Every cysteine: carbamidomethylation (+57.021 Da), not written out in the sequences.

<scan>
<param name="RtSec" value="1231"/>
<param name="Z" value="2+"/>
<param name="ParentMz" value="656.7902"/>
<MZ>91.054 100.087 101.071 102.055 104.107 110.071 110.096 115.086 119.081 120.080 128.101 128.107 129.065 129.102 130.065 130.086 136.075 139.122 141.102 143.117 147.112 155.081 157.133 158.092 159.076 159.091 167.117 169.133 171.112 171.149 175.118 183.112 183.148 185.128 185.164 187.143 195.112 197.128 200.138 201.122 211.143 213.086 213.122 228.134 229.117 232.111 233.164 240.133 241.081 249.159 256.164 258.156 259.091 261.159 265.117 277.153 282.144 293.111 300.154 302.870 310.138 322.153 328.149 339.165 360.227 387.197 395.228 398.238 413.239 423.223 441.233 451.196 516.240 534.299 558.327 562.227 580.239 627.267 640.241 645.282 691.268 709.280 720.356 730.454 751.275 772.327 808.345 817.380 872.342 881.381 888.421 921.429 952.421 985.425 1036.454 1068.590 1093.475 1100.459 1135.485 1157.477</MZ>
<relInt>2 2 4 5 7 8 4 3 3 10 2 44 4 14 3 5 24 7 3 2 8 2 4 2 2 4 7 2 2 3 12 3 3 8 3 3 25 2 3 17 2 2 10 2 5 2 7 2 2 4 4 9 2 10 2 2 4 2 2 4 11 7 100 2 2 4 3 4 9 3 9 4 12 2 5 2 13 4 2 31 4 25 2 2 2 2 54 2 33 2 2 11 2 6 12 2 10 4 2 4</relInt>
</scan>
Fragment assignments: 175.118 = y1 | 322.153 = y2 | 451.196 = y3 | 580.239 = y4 | 709.280 = y5 | 872.342 = y6 | 985.425 = y7 | 1100.459 = y8 | 1157.477 = y9 | 213.122 = b2 | 328.149 = b3 | 441.233 = b4 | 158.092 = y1-NH3 | 258.156 = y2-CH4SO | 387.197 = y3-CH4SO | 516.240 = y4-CH4SO | 562.227 = y4-H2O | 645.282 = y5-CH4SO | 691.268 = y5-H2O | 808.345 = y6-CH4SO | 921.429 = y7-CH4SO | 1036.454 = y8-CH4SO | 1093.475 = y9-CH4SO | 195.112 = b2-H2O | 310.138 = b3-H2O | 423.223 = b4-H2O | 128.107 = a1 | 185.128 = a2 | 300.154 = a3 | 413.239 = a4 | 201.122 = DL-CO internal | 229.117 = DL internal | 241.081 = EE-H2O internal | 249.159 = LY-CO internal | 259.091 = EE internal | 265.117 = YE-CO internal | 277.153 = LY internal | 293.111 = YE internal | 102.055 = immonium E | 136.075 = immonium Y
Candidate sequences:
1) (+42.01)-LGDLYEEEM(+15.99)R | fairly confident
Mods: acetylation on the N-terminus and oxidation on M9
Chemical formula: C55H85N13O22S
Theoretical neutral mass: 1311.5653 Da
Backbone bonds with an ion: 9 of 9
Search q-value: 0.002

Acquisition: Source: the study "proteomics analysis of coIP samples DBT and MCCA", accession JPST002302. Source organism: Mus musculus. Sample conditions: genotype: wild type; treatment: anti-MCCA antibody pull-down. The proteins underwent trypsin digestion. The measurements used Q Exactive as the mass spectrometer and HCD for fragmentation.